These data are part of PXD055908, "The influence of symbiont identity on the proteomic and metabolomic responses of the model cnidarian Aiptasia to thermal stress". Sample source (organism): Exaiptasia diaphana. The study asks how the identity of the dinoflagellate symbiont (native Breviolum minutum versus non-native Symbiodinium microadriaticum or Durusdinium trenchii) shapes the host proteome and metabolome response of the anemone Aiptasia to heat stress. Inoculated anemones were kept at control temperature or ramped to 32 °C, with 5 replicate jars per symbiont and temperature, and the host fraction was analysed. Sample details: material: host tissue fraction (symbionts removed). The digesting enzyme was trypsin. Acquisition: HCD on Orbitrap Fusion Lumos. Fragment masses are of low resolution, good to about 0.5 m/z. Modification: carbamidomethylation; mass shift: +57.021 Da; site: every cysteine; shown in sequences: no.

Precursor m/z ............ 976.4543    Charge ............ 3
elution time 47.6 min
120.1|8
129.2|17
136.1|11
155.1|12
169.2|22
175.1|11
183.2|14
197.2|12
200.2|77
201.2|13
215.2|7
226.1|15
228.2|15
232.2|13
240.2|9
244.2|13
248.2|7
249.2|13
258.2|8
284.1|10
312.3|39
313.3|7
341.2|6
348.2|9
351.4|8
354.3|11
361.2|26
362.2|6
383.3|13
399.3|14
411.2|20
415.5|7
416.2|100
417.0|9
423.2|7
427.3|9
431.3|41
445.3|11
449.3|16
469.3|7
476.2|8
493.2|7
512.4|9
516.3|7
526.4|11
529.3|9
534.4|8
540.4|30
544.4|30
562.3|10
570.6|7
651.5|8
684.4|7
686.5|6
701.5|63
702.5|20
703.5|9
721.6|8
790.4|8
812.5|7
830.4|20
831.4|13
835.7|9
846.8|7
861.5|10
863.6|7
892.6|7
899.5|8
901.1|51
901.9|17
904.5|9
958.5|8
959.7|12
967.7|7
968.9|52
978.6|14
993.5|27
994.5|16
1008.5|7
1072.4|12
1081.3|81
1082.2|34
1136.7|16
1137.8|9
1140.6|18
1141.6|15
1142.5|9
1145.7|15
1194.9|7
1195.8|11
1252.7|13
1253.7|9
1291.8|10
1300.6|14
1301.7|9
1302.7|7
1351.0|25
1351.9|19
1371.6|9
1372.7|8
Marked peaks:
175.1,y1
232.2,y2
361.2,y3
476.2,y4
701.5,y6
351.4,y6 2+
830.4,y7
993.5,y8
1140.6,y9
1300.6,y10
1371.6,y11
686.5,y11 2+
904.5,y15 2+
968.9,y16 2+
1081.3,y18 2+
1145.7,y19 2+
1252.7,y21 2+
835.7,y21 3+
1351.0,y23 2+
901.1,y23 3+
228.2,b2
215.2,y2-NH3
684.4,y6-NH3
812.5,y7-H2O
1136.7,y19-H2O 2+
200.2,a2
120.1,F immonium
136.1,Y immonium
362.2,y3 isotope
702.5,y6 isotope
831.4,y7 isotope
994.5,y8 isotope
1141.6,y9 isotope
1301.7,y10 isotope
1372.7,y11 isotope
Top candidate: NIPVDVEPQKDGTYACFYEPKDEGR [0.99]
Calculated monoisotopic mass: 2926.3443 Da | Matched intensity: 45% | Backbone bonds with an ion: 16 of 24 | Species: Exaiptasia diaphana | Precursor neutral mass: 2926.341 Da